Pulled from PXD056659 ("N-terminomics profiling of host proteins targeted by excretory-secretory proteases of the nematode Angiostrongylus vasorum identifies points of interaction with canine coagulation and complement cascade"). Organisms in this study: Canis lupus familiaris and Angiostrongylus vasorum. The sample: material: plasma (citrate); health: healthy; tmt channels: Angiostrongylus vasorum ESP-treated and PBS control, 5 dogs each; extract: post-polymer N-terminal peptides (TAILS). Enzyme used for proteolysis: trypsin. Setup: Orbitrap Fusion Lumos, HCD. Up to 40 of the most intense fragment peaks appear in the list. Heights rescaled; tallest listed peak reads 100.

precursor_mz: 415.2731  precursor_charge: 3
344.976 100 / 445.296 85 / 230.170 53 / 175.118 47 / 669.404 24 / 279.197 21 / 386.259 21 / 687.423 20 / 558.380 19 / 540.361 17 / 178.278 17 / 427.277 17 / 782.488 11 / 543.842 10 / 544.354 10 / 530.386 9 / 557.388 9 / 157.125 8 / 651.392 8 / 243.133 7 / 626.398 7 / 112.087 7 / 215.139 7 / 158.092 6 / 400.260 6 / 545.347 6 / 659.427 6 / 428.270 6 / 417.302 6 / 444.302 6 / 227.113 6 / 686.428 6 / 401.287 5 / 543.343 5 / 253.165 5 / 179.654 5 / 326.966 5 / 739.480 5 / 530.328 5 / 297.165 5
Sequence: SK(+229.16)IEILRR
Confidence in the match: secure, 99%
PTMs: a TMT 6/10/11-plex tag on K2
Monoisotopic mass: 1242.7975 Da
Cleavages seen: 6 of 7
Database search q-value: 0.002
Source protein: Fibrinogen alpha chain (FGA, A0A8I3NBI4)
Protein positions: 136-143
Precursor neutral mass: 1242.797 Da
Order taken from the database: L6-R7
Explained peaks: 112.087: imm R-NH3 | 158.092: y1-NH3 | 175.118: y1 | 215.139: internal-IE-CO | 230.170: whole tag | 243.133: internal-IE | 279.197: y4²⁺ | 386.259: y7³⁺ | 400.260: y6²⁺ | 417.302: a2 | 427.277: y3-NH3 | 428.270: b2-NH3 | 444.302: y3 | 445.296: b2 | 530.386: a3 | 557.388: y4 | 558.380: b3 | 659.427: a4 | 686.428: y5 | 687.423: b4